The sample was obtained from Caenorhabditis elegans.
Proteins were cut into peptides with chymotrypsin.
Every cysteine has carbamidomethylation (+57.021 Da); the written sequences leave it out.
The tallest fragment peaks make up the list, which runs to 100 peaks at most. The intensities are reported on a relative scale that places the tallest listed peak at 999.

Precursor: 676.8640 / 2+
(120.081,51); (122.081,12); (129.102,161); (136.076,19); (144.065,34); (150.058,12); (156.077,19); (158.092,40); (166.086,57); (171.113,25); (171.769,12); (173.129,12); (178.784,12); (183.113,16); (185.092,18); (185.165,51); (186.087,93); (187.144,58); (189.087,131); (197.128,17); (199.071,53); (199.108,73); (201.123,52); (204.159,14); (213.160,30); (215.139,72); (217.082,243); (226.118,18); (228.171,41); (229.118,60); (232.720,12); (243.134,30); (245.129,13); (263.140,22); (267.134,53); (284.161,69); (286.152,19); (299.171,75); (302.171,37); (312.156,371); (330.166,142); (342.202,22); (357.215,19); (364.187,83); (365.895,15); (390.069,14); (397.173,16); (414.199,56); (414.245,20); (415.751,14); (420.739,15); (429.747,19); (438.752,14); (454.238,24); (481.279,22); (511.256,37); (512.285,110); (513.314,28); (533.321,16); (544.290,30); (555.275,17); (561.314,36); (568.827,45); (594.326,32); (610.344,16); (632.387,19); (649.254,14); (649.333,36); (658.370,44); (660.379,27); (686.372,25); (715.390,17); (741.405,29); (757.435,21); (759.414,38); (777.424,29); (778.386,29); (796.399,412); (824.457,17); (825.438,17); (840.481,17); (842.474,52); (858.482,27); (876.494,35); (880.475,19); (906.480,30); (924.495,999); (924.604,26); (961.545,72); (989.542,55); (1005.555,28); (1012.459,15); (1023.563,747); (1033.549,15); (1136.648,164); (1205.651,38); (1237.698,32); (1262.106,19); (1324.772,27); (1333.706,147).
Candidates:
  DTIVKERFPTF	almost certain, 99%
PTMs: none
Molecular formula: C63H97N15O18
Theoretical neutral mass: 1351.7136 Da
Mass error: -0.1 ppm
Bond coverage: 10 of 10
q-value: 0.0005
Protein match: Pescadillo homolog (lpd-7, Q95Y89)
Taxon: Caenorhabditis elegans
Residues whose order the peaks leave open: none
Assigned peaks:
ion	m/z
imm. F	120.081
y1	166.086
internal-PT-CO	171.113
internal-IV-CO	185.165
internal-TI-CO	187.144
a2	189.087
internal-TI-H2O	197.128
b2-H2O	199.071
internal-PT	199.108
internal-IV	213.160
internal-TI	215.139
b2	217.082
internal-VK	228.171
internal-FP	245.129
y2	267.134
internal-ER	286.152
a3	302.171
b3-H2O	312.156
b3	330.166
internal-VKE	357.215
y3	364.187
internal-KER	414.245
y7-NH3²⁺	454.238
y4	511.256
y8²⁺	512.285
internal-VKER	513.314
internal-KERF	561.314
y9²⁺	568.827
b10²⁺	594.326
y10-H2O²⁺	610.344
b6	686.372
y6-H2O	778.386
y6	796.399
b7-H2O	824.457
b7	842.474
y7-H2O	906.480
y7	924.495
a8	961.545
b8	989.542
y8-H2O	1005.555
y8	1023.563
y9	1136.648
y10	1237.698